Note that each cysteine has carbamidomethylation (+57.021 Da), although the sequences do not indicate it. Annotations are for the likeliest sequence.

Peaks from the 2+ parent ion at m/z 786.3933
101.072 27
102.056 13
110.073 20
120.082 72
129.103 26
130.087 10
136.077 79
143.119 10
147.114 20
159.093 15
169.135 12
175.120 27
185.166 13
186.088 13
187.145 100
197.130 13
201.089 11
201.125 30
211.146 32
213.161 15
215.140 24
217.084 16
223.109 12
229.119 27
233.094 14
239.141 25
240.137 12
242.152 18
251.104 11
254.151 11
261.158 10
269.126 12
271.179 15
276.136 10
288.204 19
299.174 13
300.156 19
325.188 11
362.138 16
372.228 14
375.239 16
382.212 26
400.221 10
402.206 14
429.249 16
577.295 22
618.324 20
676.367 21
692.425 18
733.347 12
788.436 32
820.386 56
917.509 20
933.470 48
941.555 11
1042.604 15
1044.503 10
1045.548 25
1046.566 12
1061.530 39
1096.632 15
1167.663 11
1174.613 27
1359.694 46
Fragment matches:
175.120  y1+ +R
375.239  y3+ +LS
577.295  y5+ +SD
676.367  y6+ +V
917.509  y8+ +QL
251.104  b2+ +YS
233.094  b2-H2O+
362.138  b3-H2O+
223.109  a2+
101.072  imm Q
102.056  imm E
120.082  imm F
136.077  imm Y
Ranking:
  YSEFQQLVSDLSR (0.99)
Mods: none
Elemental formula: C69H106N18O24
Monoisotopic mass: 1570.7627 Da
Intensity explained: 25%
Cleavages seen: 6 of 12
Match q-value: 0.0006
Protein match: Vam7p (CAALFM_C600240CA, A0A1D8PPA3)
Protein positions: 35-47
Species: Candida albicans
Order not shown by the fragments: Y1-S2, E3-Q5, Q6-L7, S9-D10, L11-S12

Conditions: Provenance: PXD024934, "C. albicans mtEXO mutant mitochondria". Sample from Candida albicans. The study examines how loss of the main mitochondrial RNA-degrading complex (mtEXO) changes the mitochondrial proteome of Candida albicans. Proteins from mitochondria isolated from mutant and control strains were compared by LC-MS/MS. The sample: material: isolated mitochondria; extract: FASP trypsin digest. Protease: trypsin. Fragmentation by HCD; spectra measured on LTQ Orbitrap Elite.